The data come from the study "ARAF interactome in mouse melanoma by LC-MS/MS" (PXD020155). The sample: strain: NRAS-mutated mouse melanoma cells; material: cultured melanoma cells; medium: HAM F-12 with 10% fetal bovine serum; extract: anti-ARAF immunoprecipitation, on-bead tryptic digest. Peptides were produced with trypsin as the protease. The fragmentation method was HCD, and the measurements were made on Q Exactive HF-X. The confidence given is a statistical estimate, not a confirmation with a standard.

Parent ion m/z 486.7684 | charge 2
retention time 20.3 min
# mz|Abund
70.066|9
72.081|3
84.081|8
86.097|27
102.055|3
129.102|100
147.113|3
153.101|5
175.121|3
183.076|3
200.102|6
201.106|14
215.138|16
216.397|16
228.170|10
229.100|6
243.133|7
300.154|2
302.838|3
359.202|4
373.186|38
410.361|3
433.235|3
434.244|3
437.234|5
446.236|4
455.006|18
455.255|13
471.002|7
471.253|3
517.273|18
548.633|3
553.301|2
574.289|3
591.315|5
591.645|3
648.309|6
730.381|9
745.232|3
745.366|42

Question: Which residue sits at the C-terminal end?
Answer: Arginine, written R.

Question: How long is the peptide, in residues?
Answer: 9 residues.

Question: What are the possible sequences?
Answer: VKPMSAPSR
Reliability: secure

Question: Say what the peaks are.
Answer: 175.121: y1, 359.202: y3, 517.273: y5, 648.309: y6, 745.366: y7, 373.186: y7^2, 437.234: y8^2, 228.170: b2, 70.066: imm. P, 72.081: imm. V, 84.081: imm. K-17

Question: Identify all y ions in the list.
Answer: y1, y3, y5, y6, y7 and y8.

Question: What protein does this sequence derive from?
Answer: Microtubule-associated protein 4 (Map4, P27546), residues 862 to 870.

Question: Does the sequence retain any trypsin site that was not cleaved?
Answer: It has none.

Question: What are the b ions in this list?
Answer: b2.